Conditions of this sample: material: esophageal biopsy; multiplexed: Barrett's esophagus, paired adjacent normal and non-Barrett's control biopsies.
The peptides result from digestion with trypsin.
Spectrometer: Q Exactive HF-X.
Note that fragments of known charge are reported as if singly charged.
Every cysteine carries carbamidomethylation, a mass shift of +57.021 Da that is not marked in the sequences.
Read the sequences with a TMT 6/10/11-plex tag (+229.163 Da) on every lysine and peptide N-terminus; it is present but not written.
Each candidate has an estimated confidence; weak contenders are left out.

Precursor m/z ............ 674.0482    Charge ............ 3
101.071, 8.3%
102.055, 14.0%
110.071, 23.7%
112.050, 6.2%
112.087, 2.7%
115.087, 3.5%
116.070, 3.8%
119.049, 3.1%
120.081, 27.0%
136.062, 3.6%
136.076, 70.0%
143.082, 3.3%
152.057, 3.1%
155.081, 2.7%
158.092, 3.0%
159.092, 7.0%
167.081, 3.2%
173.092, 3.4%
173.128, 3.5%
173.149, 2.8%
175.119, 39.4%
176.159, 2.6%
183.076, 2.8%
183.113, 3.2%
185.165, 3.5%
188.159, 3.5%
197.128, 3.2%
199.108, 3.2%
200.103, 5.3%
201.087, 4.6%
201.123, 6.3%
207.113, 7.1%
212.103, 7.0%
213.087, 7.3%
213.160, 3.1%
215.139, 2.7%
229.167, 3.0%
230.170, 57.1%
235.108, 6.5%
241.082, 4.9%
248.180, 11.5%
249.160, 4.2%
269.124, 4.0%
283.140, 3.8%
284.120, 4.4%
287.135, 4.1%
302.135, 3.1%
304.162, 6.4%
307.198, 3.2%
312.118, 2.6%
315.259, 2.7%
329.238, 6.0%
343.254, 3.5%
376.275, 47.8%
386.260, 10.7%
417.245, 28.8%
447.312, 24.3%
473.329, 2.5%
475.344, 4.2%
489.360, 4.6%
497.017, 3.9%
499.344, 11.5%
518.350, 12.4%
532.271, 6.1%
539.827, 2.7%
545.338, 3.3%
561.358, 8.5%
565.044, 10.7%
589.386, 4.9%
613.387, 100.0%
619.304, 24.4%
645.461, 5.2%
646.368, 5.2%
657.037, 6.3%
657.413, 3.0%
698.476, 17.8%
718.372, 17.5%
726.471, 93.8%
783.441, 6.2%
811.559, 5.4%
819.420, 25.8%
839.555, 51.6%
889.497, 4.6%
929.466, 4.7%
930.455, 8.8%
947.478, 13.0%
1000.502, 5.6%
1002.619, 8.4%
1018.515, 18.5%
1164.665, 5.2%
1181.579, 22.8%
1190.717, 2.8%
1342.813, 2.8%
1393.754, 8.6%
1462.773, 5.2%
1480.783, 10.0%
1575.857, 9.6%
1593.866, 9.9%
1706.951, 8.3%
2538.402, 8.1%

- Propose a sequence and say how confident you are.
  VGLNLLYAQTVSDIER
Confidence: secure

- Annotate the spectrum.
  imm Q 101.071 | imm E 102.055 | imm R-NH3 112.087 | imm Y 136.076 | y1-NH3 158.092 | internal TV-CO 173.128 | y1 175.119 | internal TV-H2O 183.113 | internal AQ 200.103 | internal TV 201.123 | internal YA-CO 207.113 | whole tag 230.170 | internal YA 235.108 | y2-NH3 287.135 | internal VSD 302.135 | y2 304.162 | b1 329.238 | b2 386.260 | y3 417.245 | b3 499.344 | y4 532.271 | b4 613.387 | y5 619.304 | a5 698.476 | y6 718.372 | b5 726.471 | a6 811.559 | y7 819.420 | b6 839.555 | y8-H2O 929.466 | y8-NH3 930.455 | y8 947.478 | y9-H2O 1000.502 | b7 1002.619 | y9 1018.515 | y10 1181.579

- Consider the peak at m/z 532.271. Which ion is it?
  It is y4 at m/z 532.271: the last 4 residues (DIER), charge 1+.